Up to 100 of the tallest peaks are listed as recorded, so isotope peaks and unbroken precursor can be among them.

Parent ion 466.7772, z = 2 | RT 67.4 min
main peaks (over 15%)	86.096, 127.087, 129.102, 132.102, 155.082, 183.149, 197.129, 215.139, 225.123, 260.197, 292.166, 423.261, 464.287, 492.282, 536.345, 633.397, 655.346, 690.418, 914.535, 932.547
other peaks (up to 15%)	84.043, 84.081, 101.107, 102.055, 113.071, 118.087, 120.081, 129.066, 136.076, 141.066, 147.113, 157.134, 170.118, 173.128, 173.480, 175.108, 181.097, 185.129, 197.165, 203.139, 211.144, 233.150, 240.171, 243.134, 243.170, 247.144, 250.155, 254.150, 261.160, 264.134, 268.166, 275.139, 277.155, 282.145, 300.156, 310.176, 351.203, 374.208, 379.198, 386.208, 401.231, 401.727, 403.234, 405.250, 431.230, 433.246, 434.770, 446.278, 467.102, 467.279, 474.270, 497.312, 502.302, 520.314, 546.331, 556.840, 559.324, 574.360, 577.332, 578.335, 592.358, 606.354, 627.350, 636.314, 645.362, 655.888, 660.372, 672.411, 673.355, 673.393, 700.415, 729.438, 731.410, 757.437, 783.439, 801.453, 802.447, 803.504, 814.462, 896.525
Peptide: ELGPIYKL [0.99]
Chemical formula: C45H73N9O12
Calculated monoisotopic mass: 931.5379 Da
Matched intensity: 72%
Backbone bonds with an ion: 7 of 7
Protein: GTP-binding protein Di-Ras1 (DIRAS1, O95057)
Position in protein: 96-103
Species: Homo sapiens
Identified fragments: y1 = 132.102, y2 = 260.197, y3 = 423.261, y4 = 536.345, y5 = 633.397, y6 = 690.418, y7 = 803.504, b2 = 243.134, b3 = 300.156, b6 = 673.355, b7 = 801.453, b7++ = 401.231, y2-NH3 = 243.170, y3-H2O = 405.250, y6-NH3 = 673.393, b2-H2O = 225.123, b3-H2O = 282.145, b4-H2O = 379.198, b5-H2O = 492.282, b6-H2O = 655.346, b7-H2O = 783.439, a1 = 102.055, a2 = 215.139, a6 = 645.362, p = 932.547, internal GP-CO = 127.087, internal GP = 155.082, internal PI-CO = 183.149, internal PI = 211.144, internal LGP = 268.166, internal IY = 277.155, internal YK = 292.166, internal PIY = 374.208, internal GPIY = 431.230, internal PIYK = 502.302, Imm-K-NH3 = 84.081, Imm-L/I = 86.096, Imm-K = 101.107, Imm-Y = 136.076

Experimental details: The sample derives from Homo sapiens. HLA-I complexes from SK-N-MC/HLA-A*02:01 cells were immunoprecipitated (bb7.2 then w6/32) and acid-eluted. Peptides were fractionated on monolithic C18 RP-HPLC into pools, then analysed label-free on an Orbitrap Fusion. Sample conditions: run type: fraction series; strain: SK-N-MC expressing HLA-A*02:01; material: cells; health: Ewing sarcoma; treatment: untreated; extract: HLA class I peptides (bb7.2 immunoprecipitation); fraction: 4. Digestion: none; peptides measured without protease treatment. The spectra were recorded on Orbitrap Fusion.